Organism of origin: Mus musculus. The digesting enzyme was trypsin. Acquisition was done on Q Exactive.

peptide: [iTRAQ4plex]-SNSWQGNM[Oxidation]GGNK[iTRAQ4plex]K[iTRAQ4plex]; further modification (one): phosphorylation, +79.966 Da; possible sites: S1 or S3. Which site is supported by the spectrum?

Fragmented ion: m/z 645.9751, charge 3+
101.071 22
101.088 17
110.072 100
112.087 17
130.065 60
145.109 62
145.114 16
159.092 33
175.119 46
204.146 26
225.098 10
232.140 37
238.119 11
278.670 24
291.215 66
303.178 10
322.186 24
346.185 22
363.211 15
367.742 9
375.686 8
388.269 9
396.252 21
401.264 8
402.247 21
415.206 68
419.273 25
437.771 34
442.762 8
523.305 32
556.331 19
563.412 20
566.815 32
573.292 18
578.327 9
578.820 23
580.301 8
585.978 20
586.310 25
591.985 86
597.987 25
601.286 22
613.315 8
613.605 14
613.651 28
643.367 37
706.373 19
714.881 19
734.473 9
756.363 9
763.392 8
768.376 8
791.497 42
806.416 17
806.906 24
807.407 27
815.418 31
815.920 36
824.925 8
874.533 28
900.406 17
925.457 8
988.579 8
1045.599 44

b1 at 232.140 and b2 at 346.185 can be explained by S3 but not by S1. It is on S3, making the peptide [iTRAQ4plex]-SNS[Phospho]WQGNM[Oxidation]GGNK[iTRAQ4plex]K[iTRAQ4plex].

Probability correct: 99%
Peak assignments: b3-H3PO4 = 415.206, y1 = 291.215, intact tag = 145.109, y8-CH4SO = 1045.599, y5 = 791.497, b1 = 232.140, imm. W = 159.092, y6-CH4SO = 874.533, a1 = 204.146, b4-H3PO4 = 601.286, imm. Q = 101.071, b2 = 346.185, y5++ = 396.252, y2 = 563.412, b7-H3PO4 = 900.406, y4++ = 367.742, y4 = 734.473, precursor-H3PO4+++ = 613.315, y7-CH4SO = 988.579